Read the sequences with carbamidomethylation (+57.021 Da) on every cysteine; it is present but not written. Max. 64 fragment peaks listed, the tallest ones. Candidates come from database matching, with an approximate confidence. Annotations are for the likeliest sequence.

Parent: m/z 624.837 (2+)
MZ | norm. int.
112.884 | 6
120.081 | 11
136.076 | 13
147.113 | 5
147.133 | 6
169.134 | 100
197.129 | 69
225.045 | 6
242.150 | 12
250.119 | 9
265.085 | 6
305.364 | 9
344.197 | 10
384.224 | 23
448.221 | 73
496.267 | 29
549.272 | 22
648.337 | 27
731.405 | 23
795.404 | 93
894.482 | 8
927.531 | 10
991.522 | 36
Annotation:
m/z 147.113: y1 +K
m/z 448.221: y4 +PM(ox)G
m/z 549.272: y5 +T
m/z 648.337: y6 +V
m/z 795.404: y7 +F
m/z 894.482: y8 +V
m/z 991.522: y9 +P
m/z 496.267: y9++
m/z 384.224: y4-CH4SO
m/z 731.405: y7-CH4SO
m/z 927.531: y9-CH4SO
m/z 169.134: internal-PV-CO
m/z 197.129: internal-PV
m/z 344.197: internal-PVF
m/z 120.081: F immonium
Top candidate: SGIPVFVTPM(ox)GK
P(correct): 99%
Other contenders: none in contention
Molecular formula: C57H93N13O16S; Calculated monoisotopic mass: 1247.6584 Da; Cleavages seen: 7 of 11; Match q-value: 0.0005; Species: Verticillium dahliae; Order not shown by the fragments: S1-I3, P9-G11

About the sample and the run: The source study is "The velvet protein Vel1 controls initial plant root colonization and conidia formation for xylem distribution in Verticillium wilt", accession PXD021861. Species: Verticillium dahliae JR2. Recorded for this sample: strain: JR2; material: mycelium; medium: potato dextrose medium; time: 72 h growth; extract: GFP-Trap affinity pull-down. The proteins underwent trypsin digestion. The mass spectrometer was Q Exactive HF. The peak lists were processed by MaxQuant, which moves fragments of known charge to their 1+ m/z.